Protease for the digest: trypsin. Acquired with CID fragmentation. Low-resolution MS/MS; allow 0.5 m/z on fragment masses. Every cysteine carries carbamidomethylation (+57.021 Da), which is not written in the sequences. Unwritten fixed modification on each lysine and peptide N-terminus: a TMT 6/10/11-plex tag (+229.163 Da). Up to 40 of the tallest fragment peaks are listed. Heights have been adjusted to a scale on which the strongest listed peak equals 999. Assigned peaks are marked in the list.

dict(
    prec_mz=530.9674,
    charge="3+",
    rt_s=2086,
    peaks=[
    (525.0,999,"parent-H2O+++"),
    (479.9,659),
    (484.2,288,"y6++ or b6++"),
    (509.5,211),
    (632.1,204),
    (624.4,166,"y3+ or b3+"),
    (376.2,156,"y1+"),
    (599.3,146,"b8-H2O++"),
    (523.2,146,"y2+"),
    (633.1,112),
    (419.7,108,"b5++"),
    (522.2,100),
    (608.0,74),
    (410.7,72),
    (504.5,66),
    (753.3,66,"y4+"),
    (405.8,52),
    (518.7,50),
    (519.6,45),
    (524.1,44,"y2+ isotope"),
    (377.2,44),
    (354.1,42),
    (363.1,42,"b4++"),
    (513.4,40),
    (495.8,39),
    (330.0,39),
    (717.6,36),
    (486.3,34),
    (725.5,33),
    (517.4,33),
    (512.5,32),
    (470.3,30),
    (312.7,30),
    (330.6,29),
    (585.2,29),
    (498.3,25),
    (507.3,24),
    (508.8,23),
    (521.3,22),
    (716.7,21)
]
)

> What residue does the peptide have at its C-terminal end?
K (lysine).

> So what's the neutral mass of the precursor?
With 1.00728 as the proton mass, (m/z − 1.00728) × 3 = 1589.880 Da.

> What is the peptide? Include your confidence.
HEQTLETFK [high]